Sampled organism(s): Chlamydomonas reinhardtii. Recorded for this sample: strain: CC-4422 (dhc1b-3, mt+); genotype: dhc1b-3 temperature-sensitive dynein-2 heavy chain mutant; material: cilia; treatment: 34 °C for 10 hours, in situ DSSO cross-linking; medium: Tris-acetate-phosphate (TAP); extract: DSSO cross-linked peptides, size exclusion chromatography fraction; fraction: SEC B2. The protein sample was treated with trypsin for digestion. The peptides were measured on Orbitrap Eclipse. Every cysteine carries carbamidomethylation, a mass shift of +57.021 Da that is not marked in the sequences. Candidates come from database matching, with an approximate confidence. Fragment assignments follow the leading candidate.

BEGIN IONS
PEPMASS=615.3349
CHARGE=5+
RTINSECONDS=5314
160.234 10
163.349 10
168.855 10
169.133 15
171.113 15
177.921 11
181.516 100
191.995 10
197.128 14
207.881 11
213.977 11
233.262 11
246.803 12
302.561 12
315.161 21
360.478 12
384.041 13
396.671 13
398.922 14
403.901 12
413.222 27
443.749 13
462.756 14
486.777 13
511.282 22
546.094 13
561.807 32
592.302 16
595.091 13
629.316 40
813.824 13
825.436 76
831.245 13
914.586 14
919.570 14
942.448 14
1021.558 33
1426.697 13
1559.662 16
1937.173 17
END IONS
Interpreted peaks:
- y(5), 629.316
- y(7), 825.436
- y(7)++, 413.222
- y(8)++, 462.756
- y(9), 1021.558
- y(9)++, 511.282
- y(10)++, 561.807
- b(2), 171.113
Best candidate: AVSGGLAEGLQEAAAQLSALLTPVPVPYHGR 60%; or something else 40%